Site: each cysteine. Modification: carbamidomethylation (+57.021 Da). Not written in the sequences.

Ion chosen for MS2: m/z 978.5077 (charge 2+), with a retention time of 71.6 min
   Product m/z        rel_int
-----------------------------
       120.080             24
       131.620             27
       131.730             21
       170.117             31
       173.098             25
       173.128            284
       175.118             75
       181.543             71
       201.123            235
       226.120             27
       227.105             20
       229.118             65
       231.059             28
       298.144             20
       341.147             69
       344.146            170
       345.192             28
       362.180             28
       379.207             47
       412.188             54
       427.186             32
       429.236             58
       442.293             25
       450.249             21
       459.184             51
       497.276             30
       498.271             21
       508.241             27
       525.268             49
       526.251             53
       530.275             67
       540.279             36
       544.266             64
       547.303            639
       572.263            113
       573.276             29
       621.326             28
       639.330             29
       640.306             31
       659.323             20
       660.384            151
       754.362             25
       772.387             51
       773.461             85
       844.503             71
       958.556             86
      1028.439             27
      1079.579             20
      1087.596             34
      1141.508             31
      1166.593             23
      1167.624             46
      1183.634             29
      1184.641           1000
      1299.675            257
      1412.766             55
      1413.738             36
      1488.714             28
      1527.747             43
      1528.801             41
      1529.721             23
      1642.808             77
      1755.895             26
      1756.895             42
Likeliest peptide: TVLDDLDPENALLPAGFR
P(correct): 99%
Theoretical neutral mass: 1955.0000 Da | Matched intensity: 79% | Protein's organism: Homo sapiens | Order not fixed by the main ion series: T1-V2, G16-F17
Identified fragments: 120.080 is imm. F, 173.128 is a2, 175.118 is y1, 201.123 is b2, 226.120 is internal PAG, 227.105 is internal PE, 229.118 is internal LD, 341.147 is internal PEN, 344.146 is internal LDD, 362.180 is y3-NH3, 379.207 is y3, 429.236 is b4, 450.249 is y4, 525.268 is internal PENAL, 526.251 is b5-H2O, 530.275 is y5-NH3, 544.266 is b5, 547.303 is y5, 639.330 is b6-H2O, 660.384 is y6, 754.362 is b7-H2O, 772.387 is b7, 773.461 is y7, 844.503 is y8, 958.556 is y9, 1087.596 is y10, 1167.624 is y11-NH3, 1184.641 is y11, 1299.675 is y12, 1412.766 is y13, 1642.808 is y15, 1755.895 is y16, 1756.895 is y16 M+1

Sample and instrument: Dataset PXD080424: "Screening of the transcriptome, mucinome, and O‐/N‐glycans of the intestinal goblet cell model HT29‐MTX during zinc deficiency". The sample was sourced from Homo sapiens. Protease: trypsin. Mass spectrometer: Orbitrap Eclipse. Fragmentation method: HCD.